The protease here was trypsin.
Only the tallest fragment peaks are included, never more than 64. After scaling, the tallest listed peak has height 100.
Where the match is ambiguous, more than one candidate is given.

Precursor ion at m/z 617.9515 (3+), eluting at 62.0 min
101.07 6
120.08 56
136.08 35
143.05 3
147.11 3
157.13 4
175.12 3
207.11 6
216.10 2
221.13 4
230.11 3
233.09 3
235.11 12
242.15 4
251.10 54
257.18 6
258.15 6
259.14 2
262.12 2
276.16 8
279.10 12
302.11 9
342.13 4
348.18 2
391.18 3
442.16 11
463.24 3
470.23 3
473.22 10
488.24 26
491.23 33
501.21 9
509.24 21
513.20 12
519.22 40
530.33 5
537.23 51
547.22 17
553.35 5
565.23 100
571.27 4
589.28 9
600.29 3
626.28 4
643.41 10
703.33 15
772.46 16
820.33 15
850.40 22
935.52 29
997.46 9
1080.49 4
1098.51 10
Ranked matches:
- DYYALQTFFNTPN[+0.9840]EK [high]
Modifications: deamidation on N13
Monoisotopic mass: 1850.8363 Da
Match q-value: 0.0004
Neutral mass: 1850.833 Da
Interpreted peaks: 120.08 is imm. F, 251.10 is a2, 136.08 is imm. Y, 488.24 is y4, 850.40 is y7, 703.33 is y6, 279.10 is b2, 235.11 is int(YA), 513.20 is b4, 442.16 is b3, 1098.51 is y9, 589.28 is y5, 997.46 is y8, 276.16 is y2, 101.07 is imm. Q, 258.15 is y2-H2O, 207.11 is int(YA-CO), 626.28 is b5, 242.15 is int(LQ), 571.27 is y5-H2O, 1080.49 is y9-H2O, 230.11 is int(QT), 470.23 is y4-H2O, 147.11 is y1, 391.18 is y3, 262.12 is int(FN), 216.10 is int(NT)